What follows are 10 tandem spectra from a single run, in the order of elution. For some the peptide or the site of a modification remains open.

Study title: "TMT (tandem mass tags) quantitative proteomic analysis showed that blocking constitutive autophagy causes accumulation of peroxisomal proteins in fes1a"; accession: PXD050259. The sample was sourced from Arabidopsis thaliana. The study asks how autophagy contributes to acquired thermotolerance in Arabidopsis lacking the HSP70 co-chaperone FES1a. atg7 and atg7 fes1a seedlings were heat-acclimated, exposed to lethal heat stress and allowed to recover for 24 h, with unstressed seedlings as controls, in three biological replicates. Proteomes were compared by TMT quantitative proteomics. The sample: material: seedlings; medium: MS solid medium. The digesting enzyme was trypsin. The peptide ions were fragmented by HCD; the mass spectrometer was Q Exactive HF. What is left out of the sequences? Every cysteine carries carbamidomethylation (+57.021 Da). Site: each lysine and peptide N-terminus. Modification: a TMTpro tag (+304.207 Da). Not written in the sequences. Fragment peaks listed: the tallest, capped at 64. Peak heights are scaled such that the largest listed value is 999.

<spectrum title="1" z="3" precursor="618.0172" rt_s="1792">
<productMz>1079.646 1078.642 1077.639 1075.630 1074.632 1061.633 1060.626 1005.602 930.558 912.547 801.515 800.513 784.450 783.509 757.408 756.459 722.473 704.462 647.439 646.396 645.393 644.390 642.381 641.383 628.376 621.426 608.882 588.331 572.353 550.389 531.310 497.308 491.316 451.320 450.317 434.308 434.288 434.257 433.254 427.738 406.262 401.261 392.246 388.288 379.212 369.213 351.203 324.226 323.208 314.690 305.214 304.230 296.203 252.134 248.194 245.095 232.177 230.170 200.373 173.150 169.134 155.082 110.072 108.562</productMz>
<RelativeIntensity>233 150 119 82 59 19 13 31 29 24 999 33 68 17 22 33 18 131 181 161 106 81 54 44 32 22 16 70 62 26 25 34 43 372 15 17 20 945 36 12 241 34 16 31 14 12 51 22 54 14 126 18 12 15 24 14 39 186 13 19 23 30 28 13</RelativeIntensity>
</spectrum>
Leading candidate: SVHEPM[Oxidation]QTGLK picked at isotope +1, very likely, 90%
Elemental formula: C68[13C]14H137N17[15N]4O24S
Theoretical neutral mass: 1850.0217 Da
Share of listed intensity explained: 15%
Peaks accounted for:
imm H	110.072
intact tag	305.214
b3++	314.690
b4++	379.212
b1	392.246
b5++	427.738
y1-NH3	434.288
y1	451.320
b2	491.316
y3	621.426
b3	628.376
y4-H2O	704.462
y4	722.473

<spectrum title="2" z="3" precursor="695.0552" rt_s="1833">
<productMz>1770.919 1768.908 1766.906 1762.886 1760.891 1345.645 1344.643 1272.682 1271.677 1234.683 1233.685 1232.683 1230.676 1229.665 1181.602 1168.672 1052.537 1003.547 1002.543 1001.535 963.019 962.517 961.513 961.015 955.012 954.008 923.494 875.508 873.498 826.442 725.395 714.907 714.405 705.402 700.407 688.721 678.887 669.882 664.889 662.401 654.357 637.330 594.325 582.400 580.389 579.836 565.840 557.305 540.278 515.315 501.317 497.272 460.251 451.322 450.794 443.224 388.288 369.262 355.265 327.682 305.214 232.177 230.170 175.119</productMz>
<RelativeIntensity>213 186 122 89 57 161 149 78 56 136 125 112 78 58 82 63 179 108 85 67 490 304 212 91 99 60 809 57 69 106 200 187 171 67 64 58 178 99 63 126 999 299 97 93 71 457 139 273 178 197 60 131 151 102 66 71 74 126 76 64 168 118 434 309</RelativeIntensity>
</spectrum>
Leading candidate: KYEEPTAPPPSTR picked at isotope +2, near certain, 99%
Elemental formula: C81[13C]14H151N19[15N]4O28
Theoretical neutral mass: 2080.1450 Da
Share of listed intensity explained: 54%
Peaks accounted for:
y1	175.119
intact tag	305.214
y6++	327.682
b1++	369.262
y4-NH3	443.224
b2++	450.794
y4	460.251
b3++	515.315
y5-NH3	540.278
y5	557.305
b4++	579.836
y6-NH3	637.330
y6	654.357
b6-H2O++	669.882
b6++	678.887
b7-H2O++	705.402
b7++	714.405
b7++ isotope	714.907
y7	725.395
y8	826.442
y9	923.494
y10	1052.537
y12	1344.643
y12 isotope	1345.645

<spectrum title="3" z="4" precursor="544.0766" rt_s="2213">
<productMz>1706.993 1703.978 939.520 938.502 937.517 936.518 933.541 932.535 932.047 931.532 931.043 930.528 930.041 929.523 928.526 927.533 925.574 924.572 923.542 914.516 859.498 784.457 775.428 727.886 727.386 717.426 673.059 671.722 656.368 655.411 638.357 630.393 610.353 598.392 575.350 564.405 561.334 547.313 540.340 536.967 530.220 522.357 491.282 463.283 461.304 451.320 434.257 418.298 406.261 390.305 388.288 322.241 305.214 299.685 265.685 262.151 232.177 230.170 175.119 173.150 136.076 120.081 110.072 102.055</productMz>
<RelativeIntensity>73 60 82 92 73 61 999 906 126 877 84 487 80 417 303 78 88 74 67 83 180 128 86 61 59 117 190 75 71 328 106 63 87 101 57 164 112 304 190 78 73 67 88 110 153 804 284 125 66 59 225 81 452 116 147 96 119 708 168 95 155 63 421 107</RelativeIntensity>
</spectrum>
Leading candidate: IKNDEREDLK picked at isotope +1, likely, 70%; or another sequence or form, long shot, 30%
Peaks accounted for:
imm E	102.055
intact tag	305.214
a1	390.305
b1	418.298
y1	451.320
b8+++	536.967
b4++	540.340
y6++	547.313
y2	564.405

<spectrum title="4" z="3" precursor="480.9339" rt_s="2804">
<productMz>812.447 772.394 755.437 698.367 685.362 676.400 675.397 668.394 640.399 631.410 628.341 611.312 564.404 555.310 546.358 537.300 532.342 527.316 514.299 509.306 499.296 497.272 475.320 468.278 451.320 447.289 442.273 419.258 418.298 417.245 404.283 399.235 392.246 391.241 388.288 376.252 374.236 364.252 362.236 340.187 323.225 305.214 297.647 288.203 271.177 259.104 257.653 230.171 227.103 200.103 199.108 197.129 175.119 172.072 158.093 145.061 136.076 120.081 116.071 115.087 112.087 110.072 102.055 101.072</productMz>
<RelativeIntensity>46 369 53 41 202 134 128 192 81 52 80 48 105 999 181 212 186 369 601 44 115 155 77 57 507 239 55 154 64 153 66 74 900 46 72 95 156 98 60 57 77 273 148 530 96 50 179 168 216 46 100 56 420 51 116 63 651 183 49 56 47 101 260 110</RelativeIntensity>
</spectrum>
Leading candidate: SYLSGNPEIR picked at isotope +1, near certain, 99%
Elemental formula: C57[13C]7H103N15[15N]2O20
Theoretical neutral mass: 1438.7741 Da
Share of listed intensity explained: 68%
Peaks accounted for:
imm E	102.055
imm R-NH3	112.087
imm Y	136.076
int SG	145.061
y1-NH3	158.093
int GN	172.072
y1	175.119
int PE-CO	199.108
int PE	227.103
y4++	257.653
int SGN	259.104
y2-NH3	271.177
y2	288.203
intact tag	305.214
int PEI	340.187
a1	364.252
b1	392.246
y3-H2O	399.235
y3	417.245
y4-NH3	497.272
y4	514.299
a2	527.316
b2-H2O	537.300
b2	555.310
y5-NH3	611.312
y5	628.341
a3	640.399
b3	668.394
y6	685.362
y7	772.394
b5	812.447

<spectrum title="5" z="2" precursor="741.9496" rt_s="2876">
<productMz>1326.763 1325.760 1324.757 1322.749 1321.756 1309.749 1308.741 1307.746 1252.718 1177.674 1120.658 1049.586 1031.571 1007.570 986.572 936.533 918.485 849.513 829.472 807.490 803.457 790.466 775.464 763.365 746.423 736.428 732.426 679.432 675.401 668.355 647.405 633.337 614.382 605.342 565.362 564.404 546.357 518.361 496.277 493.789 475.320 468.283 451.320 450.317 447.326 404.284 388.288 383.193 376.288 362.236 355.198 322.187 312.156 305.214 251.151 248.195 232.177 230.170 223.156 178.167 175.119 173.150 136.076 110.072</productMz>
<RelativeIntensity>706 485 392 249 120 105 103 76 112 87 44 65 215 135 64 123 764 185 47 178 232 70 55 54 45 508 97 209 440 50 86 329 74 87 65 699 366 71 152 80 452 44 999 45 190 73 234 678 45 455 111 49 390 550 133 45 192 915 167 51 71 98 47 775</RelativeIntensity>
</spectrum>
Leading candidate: GLAEQDLK picked at isotope +1, near certain, 99%
Elemental formula: C53[13C]14H114N12[15N]4O20
Theoretical neutral mass: 1480.8746 Da
Share of listed intensity explained: 43%
Peaks accounted for:
intact tag	305.214
b1	362.236
a2	447.326
y1	451.320
b2	475.320
a3	518.361
b3	546.357
y2	564.404
a4	647.405
b4	675.401
y3	679.432
a5	775.464
y4-NH3	790.466
b5	803.457
y4	807.490
b6	918.485
y5	936.533
y6	1007.570
b7	1031.571
y7	1120.658

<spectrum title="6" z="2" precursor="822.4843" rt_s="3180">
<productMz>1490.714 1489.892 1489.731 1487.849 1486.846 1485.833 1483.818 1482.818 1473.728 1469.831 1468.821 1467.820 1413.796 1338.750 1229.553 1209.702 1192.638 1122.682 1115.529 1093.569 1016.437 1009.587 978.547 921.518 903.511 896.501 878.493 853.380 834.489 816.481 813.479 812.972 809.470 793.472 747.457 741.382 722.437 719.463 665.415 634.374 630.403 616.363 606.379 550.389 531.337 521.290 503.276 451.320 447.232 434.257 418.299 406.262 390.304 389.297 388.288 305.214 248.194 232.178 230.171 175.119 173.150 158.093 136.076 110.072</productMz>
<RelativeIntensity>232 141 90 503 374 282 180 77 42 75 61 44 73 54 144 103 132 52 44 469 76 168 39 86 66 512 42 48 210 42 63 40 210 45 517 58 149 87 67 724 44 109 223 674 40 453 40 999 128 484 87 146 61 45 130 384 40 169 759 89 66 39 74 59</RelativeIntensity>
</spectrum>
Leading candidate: ESLISSGDVK picked at isotope +1, near certain, 99%
Elemental formula: C59[13C]14H125N13[15N]4O24
Theoretical neutral mass: 1641.9434 Da
Share of listed intensity explained: 62%
Peaks accounted for:
intact tag	305.214
a1	406.262
b1	434.257
y1	451.320
b2-H2O	503.276
b2	521.290
y2	550.389
a3	606.379
b3-H2O	616.363
b3	634.374
y3	665.415
a4	719.463
y4	722.437
b4	747.457
y5	809.470
p-H2O++	812.972
p-H2O++ isotope	813.479
b5-H2O	816.481
b5	834.489
y6-H2O	878.493
y6	896.501
b6-H2O	903.511
b6	921.518
b7	978.547
y7	1009.587
b8	1093.569
b9	1192.638
y9	1209.702

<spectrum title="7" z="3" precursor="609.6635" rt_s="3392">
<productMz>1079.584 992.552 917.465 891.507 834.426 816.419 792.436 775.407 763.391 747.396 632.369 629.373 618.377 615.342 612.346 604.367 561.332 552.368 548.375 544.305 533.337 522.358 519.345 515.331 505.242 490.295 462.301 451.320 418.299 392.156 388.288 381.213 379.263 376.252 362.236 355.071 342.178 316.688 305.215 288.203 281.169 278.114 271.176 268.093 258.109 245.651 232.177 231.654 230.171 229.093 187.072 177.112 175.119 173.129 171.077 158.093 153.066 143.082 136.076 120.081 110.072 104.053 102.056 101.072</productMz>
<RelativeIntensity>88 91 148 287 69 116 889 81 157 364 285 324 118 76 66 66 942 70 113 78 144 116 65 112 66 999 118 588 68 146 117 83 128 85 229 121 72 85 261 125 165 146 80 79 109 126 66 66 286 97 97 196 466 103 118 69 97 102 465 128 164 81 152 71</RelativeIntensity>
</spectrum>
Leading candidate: GQAADSTVYNNLIR picked at isotope +1, near certain, 99%
Elemental formula: C72[13C]7H129N21[15N]2O26
Theoretical neutral mass: 1824.9655 Da
Share of listed intensity explained: 67%
Peaks accounted for:
imm Q	101.072
imm Y	136.076
int AA	143.082
y1-NH3	158.093
y1	175.119
int AD	187.072
int NN	229.093
int AAD	258.109
y2-NH3	271.176
int YN	278.114
y2	288.203
intact tag	305.215
int NNL	342.178
b1	362.236
int YNN	392.156
a2	462.301
b2	490.295
int YNNL	505.242
y4	515.331
a3	533.337
b3-NH3	544.305
b3	561.332
y5-NH3	612.346
b4-NH3	615.342
y5	629.373
b4	632.369
b5	747.396
y6-NH3	775.407
y6	792.436
b6-H2O	816.419
b6	834.426
y7	891.507
b7-H2O	917.465
y8	992.552
y9	1079.584

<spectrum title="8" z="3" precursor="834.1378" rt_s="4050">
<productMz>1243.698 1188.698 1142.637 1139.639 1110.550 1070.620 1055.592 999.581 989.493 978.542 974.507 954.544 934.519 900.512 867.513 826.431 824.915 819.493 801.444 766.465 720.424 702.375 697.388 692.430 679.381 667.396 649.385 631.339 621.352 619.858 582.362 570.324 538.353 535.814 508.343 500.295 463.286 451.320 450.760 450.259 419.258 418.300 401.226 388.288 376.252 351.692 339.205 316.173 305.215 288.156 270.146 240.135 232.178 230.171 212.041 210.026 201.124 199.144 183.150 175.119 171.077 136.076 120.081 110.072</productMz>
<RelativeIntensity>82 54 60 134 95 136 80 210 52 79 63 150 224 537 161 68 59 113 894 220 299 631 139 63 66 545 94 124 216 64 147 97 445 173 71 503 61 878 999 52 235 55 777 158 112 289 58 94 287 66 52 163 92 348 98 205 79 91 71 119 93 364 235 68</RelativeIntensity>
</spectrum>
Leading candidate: NPDAVVVASVTSTSTVESK picked at isotope +1, near certain, 99%
Elemental formula: C95[13C]14H185N23[15N]4O38
Theoretical neutral mass: 2498.3725 Da
Share of listed intensity explained: 45%
Peaks accounted for:
int VV	199.144
int VT	201.124
int SVT-H2O	270.146
int SVT	288.156
intact tag	305.215
b1	419.258
y1	451.320
y2	538.353
b3	631.339
y3-H2O	649.385
y3	667.396
b4	702.375
y4	766.465
b5	801.444
y5	867.513
b6	900.512
y6	954.544
b7	999.581
y7	1055.592
b8	1070.620
b9-H2O	1139.639

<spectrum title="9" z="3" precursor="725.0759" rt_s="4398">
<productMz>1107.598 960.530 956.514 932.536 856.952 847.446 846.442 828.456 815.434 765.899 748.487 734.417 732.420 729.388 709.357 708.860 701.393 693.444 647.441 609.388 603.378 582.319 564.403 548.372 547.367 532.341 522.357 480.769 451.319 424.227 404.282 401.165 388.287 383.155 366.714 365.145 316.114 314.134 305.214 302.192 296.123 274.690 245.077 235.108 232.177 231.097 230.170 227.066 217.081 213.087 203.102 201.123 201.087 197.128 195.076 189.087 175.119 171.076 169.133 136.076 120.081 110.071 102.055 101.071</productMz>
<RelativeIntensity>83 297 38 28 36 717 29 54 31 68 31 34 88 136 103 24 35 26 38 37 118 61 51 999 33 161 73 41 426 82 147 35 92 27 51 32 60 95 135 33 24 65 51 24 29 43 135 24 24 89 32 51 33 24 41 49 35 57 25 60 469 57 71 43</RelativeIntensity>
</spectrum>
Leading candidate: VQAEDIFSTETVPK picked at isotope +1, near certain, 99%
Elemental formula: C85[13C]14H160N18[15N]4O31
Theoretical neutral mass: 2171.1971 Da
Share of listed intensity explained: 72%
Peaks accounted for:
imm Q	101.071
imm E	102.055
imm F	120.081
int VP-CO	169.133
int ST-H2O	171.076
int ST	189.087
int VP	197.128
int AE	201.087
int TV	201.123
int TE-CO	203.102
int TE-H2O	213.087
int ED-CO	217.081
int ED-H2O	227.066
int TE	231.097
int FS	235.108
int ED	245.077
y2++	274.690
intact tag	305.214
int AED	316.114
b1	404.282
y1	451.319
b2	532.341
y2	548.372
b3	603.378
y3	647.441
b4	732.420
y4	748.487
b5	847.446
a6	932.536
b6	960.530
b7	1107.598

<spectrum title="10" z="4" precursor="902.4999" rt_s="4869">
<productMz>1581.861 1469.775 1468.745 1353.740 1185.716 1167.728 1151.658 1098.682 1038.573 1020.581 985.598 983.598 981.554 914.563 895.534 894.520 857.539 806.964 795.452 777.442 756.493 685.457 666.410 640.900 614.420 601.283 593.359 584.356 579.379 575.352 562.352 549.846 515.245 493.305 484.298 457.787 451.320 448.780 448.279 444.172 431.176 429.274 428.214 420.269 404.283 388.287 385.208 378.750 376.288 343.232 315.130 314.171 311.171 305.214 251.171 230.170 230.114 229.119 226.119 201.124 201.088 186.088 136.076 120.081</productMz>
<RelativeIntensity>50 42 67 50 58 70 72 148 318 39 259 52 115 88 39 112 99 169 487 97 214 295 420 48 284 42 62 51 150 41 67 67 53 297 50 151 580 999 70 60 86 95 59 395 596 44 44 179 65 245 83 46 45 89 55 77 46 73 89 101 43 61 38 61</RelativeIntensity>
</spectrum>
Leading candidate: VPIAATGAISIENAEIAVLDSDIGSVESQK picked at isotope +1, near certain, 98%
Elemental formula: C145[13C]14H267N35[15N]4O54
Theoretical neutral mass: 3604.9697 Da
Share of listed intensity explained: 59%
Peaks accounted for:
int NA	186.088
int AE	201.088
int IS	201.124
int LD	229.119
int ATG	230.114
intact tag	305.214
int AEI	314.171
int ENA	315.130
a1	376.288
int AEIA	385.208
b1	404.283
int IENA	428.214
int LDSD	431.176
int ENAE	444.172
y1	451.320
y2-NH3	562.352
y2	579.379
b3	614.420
y3	666.410
b4	685.457
b5	756.493
y4-H2O	777.442
y4	795.452
b6	857.539
y5	894.520
b7	914.563
y6	981.554
b8	985.598
y7	1038.573
b9	1098.682
y8	1151.658
b10	1185.716
y11	1468.745